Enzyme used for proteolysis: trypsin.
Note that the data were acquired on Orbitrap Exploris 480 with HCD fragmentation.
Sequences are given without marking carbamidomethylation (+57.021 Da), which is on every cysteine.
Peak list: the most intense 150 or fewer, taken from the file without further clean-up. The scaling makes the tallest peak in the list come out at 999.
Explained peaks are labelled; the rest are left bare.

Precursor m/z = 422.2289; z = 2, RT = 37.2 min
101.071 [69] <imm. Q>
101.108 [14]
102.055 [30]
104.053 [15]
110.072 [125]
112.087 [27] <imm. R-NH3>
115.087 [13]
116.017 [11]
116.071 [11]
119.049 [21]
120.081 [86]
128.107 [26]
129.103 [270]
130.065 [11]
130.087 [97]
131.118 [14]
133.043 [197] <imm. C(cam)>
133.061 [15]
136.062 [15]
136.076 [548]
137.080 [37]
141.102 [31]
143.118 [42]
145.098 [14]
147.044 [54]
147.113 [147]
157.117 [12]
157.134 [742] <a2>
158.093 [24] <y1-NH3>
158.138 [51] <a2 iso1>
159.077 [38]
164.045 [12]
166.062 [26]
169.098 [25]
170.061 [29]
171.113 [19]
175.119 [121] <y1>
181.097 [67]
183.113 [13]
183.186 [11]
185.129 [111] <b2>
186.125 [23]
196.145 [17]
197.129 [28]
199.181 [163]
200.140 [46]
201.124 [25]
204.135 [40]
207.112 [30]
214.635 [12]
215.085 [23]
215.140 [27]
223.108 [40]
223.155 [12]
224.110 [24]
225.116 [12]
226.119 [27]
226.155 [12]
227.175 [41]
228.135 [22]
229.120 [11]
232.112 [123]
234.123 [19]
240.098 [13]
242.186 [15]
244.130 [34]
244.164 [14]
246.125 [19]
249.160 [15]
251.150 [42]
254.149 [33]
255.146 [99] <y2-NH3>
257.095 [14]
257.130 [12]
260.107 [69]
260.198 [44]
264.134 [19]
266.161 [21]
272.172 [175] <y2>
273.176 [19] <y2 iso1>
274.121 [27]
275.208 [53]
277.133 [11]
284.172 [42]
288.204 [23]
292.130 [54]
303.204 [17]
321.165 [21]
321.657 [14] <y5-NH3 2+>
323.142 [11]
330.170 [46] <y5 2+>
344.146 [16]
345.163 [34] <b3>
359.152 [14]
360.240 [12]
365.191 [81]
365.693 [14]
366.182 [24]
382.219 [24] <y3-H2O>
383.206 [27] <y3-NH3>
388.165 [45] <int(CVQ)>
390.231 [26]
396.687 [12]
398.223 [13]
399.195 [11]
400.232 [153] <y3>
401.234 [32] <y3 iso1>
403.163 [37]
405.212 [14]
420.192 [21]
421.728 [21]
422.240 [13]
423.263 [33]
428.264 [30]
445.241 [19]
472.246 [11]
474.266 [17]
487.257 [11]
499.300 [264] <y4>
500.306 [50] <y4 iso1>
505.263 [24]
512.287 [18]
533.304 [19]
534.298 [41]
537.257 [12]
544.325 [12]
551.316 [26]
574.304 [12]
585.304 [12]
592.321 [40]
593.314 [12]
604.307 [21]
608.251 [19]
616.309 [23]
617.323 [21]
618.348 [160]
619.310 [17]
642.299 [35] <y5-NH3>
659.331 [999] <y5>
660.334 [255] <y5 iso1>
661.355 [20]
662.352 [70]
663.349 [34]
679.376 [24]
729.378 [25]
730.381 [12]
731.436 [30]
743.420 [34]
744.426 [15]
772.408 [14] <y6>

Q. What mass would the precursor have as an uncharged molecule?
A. First m/z − 1.00728, then × 2: 842.443 Da.

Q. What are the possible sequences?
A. {"AICVQPR": "98%"}